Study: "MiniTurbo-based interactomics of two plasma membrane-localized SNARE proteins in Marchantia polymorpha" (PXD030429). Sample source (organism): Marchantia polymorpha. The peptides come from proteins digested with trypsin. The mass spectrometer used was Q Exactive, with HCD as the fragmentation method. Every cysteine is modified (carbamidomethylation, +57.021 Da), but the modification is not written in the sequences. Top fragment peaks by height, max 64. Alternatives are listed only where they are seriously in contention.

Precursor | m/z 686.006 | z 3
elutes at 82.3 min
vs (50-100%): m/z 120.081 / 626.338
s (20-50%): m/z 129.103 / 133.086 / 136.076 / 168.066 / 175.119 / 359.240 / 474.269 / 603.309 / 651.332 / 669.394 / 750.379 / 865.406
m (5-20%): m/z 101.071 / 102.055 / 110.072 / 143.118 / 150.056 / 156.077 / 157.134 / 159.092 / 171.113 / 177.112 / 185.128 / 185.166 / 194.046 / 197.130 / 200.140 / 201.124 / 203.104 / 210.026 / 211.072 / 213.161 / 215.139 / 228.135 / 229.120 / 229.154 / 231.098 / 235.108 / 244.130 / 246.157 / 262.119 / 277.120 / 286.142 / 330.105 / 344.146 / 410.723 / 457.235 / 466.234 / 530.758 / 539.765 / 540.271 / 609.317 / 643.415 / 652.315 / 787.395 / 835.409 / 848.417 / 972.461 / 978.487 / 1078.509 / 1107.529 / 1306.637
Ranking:
#1 LGDTPHNLTELDFEDLAR	0.99
Formula: C89H138N24O32 | Monoisotopic mass: 2054.9909 Da | Cleavages seen: 13 of 17 | Protein match: Vesicle-fusing ATPase (AXG93_1847s1450, A0A176VH70) | Protein positions: 699-716 | Organism: Marchantia polymorpha | Termini: one end was not made by the enzyme
Marked peaks: immonium E (102.06) | immonium H (110.07) | immonium F (120.08) | a2 (143.12) | int. LA-28 (157.13) | b2 (171.11) | y1 (175.12) | int. LA (185.13) | int. LT-18 (197.13) | int. NL-28 (200.14) | int. TE-28 (203.10) | int. LT (215.14) | int. NL (228.14) | y4-17(2+) (229.12) | int. TE (231.10) | y2 (246.16) | int. FE (277.12) | b3 (286.14) | y3 (359.24) | y4-17 (457.24) | b5-18 (466.23) | y4 (474.27) | b10-18(2+) (530.76) | b10(2+) (539.77) | b10(2+) 13C (540.27) | y5 (603.31) | y6 (750.38) | y14(2+) (835.41) | b8 (848.42) | y7 (865.41) | y8 (978.49) | b10 (1078.51) | y9 (1107.53) | b12 (1306.64)